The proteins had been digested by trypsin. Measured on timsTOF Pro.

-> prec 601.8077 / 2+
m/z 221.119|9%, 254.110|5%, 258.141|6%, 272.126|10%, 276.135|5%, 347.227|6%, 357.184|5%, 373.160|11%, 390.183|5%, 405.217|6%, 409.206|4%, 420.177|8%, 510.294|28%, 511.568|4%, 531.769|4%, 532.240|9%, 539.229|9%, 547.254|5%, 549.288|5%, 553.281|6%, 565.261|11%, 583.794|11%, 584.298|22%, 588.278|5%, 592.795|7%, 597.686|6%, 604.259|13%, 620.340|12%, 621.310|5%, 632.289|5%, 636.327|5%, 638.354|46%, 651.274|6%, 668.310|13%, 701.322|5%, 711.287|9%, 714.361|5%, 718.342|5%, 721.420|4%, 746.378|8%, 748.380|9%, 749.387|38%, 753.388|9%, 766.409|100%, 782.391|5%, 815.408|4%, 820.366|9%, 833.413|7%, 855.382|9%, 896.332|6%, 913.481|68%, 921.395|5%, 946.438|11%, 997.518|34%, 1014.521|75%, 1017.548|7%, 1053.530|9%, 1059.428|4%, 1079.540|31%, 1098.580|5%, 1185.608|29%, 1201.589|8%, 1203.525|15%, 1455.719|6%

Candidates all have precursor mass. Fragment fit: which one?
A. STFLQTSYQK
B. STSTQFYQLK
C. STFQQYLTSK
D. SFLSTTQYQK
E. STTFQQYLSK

E, i.e. STTFQQYLSK.

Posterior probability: 0.99
Marked peaks: 347.227 [y3] | 510.294 [y4] | 638.354 [y5] | 766.409 [y6] | 913.481 [y7] | 1014.521 [y8] | 565.261 [b5] | 620.340 [y5-H2O] | 749.387 [y6-NH3] | 997.518 [y8-NH3] | 549.288 [y9-H2O++] | 272.126 [b3-H2O] | 547.254 [b5-H2O] | 592.795 [prec-H2O++] | 276.135 [int. FQ]